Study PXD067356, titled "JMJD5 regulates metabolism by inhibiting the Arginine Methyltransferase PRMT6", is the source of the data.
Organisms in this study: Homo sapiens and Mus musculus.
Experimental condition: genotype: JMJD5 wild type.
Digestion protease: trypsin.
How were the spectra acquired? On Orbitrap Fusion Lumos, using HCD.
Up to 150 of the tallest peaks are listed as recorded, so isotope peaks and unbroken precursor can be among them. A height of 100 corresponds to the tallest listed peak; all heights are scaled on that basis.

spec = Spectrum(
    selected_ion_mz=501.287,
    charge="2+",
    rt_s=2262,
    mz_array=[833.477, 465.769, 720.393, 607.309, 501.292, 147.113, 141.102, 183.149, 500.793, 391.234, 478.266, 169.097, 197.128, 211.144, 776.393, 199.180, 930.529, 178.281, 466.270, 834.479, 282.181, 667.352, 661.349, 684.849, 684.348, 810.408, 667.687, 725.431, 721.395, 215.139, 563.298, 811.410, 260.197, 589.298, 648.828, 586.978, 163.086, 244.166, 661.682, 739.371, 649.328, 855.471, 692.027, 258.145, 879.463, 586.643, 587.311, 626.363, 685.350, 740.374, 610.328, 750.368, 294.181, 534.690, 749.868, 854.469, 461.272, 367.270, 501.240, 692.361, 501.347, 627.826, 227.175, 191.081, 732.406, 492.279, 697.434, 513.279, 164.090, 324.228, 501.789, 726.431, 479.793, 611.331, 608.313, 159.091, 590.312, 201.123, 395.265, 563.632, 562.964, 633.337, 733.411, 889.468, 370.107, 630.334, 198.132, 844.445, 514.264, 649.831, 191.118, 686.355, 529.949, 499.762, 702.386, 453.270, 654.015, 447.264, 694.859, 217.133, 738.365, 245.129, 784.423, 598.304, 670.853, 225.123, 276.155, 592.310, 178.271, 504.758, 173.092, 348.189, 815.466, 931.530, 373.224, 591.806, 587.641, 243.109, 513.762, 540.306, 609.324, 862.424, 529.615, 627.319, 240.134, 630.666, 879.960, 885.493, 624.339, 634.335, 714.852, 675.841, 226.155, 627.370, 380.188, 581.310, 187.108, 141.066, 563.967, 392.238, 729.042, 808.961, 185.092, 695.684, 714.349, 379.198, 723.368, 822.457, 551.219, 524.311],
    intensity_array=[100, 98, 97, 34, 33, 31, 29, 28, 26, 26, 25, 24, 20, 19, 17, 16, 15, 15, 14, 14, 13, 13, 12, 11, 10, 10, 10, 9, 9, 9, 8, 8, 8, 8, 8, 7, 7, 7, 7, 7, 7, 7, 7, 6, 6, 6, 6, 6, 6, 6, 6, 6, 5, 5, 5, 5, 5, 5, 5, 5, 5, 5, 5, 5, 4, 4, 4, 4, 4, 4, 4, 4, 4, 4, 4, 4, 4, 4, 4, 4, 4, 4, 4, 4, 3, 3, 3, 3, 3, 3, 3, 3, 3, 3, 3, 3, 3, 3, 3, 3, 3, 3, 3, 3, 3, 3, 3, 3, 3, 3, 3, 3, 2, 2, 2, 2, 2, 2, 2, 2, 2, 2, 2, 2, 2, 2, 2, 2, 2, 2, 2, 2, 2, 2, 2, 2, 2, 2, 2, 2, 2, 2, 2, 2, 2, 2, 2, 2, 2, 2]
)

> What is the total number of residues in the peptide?
Number of residues: 9.

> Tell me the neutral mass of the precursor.
M = (m/z − 1.00728) × 2 = 1000.559 Da.

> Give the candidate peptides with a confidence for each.
APLLESPFK
Estimated probability: 99%

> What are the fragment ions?
141.10 -> a2, 147.11 -> y1, 169.10 -> b2, 183.15 -> int(PL-CO), 185.09 -> int(SP), 199.18 -> int(LL-CO), 211.14 -> int(PL), 217.13 -> int(PF-CO), 227.18 -> int(LL), 245.13 -> int(PF), 282.18 -> b3, 294.18 -> y2, 324.23 -> int(PLL), 367.27 -> a4, 373.22 -> y3-H2O, 391.23 -> y3, 392.24 -> y3 iso1, 395.27 -> b4, 453.27 -> int(PLLE), 465.77 -> y8++, 466.27 -> y8++ iso1, 478.27 -> y4, 492.28 -> precursor-H2O++, 524.31 -> b5, 540.31 -> int(PLLES), 589.30 -> y5-H2O, 607.31 -> y5, 608.31 -> y5 iso1, 702.39 -> y6-H2O, 720.39 -> y6, 721.40 -> y6 iso1, 815.47 -> y7-H2O, 833.48 -> y7, 834.48 -> y7 iso1, 930.53 -> y8, 931.53 -> y8 iso1

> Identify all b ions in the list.
b2, b3, b4 and b5.

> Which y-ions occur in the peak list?
y1, y2, y3, y4, y5, y6, y7 and y8.